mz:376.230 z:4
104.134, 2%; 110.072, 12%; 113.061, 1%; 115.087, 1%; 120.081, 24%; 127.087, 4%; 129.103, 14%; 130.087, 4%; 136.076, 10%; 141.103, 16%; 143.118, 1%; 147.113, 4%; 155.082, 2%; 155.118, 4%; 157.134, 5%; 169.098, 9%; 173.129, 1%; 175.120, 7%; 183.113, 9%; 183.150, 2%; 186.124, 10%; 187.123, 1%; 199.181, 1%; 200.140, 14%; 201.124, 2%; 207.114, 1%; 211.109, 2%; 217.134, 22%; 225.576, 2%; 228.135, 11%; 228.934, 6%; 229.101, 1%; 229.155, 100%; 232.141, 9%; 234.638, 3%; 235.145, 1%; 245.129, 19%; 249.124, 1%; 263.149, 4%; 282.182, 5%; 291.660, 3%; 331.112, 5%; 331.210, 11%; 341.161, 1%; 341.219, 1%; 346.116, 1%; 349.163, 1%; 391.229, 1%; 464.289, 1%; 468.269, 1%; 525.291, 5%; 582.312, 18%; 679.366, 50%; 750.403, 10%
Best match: unknown
Neutral mass: 1500.891 Da

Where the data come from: Organism(s): Mus musculus. enzyme=trypsin. Measured on Q Exactive HF. The software merged each recognised isotope cluster into one peak at charge 1.